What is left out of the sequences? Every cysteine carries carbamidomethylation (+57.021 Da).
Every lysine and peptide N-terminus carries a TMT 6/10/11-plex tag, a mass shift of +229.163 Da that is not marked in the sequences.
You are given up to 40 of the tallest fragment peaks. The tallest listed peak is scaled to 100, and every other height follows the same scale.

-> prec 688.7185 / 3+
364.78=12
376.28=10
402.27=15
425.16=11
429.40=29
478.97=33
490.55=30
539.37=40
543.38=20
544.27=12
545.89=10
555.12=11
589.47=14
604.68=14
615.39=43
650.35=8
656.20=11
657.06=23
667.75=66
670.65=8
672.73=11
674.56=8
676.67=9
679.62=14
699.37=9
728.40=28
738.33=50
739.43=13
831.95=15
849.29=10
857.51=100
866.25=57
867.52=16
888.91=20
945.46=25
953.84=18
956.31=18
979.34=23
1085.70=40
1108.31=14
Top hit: TVNALEVELQAQHNLR
How sure: very high
Chemical formula: C86[13C]4H151N26[15N]O28 | Error: +0.5 ppm | Explained intensity: 68% | Residues the ladder does not order: V2-A4
Identified fragments: b6 = 857.51 | y7 = 866.25 | y6 = 738.33 | b4 = 615.39 | b8 = 1085.70 | y4 = 539.37 | b7++ = 478.97 | y8++ = 490.55 | b5 = 728.40 | b15++ = 945.46 | y8 = 979.34 | b14++ = 888.91 | b8++ = 543.38 | y15++ = 867.52 | b13++ = 831.95 | y3 = 402.27 | y10++ = 604.68 | y6 isotope = 739.43 | y9++ = 555.12 | y14+++ or y9-H2O++ = 545.89 | b11++ = 699.37 | y5-NH3 = 650.35

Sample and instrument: Derived from Homo sapiens. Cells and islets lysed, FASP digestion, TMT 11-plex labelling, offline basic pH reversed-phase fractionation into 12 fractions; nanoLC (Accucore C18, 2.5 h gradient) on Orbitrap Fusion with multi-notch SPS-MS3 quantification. Recorded for this sample: run type: fraction series; material: hiPSC-derived pancreatic endocrine cells and adult pancreatic islets (mixed in TMT pool); extract: basic pH reversed-phase peptide fraction. The protease used was trypsin. Spectra were acquired by CID fragmentation; the instrument was Orbitrap Fusion. The fragment scans are low resolution (about ±0.5 m/z).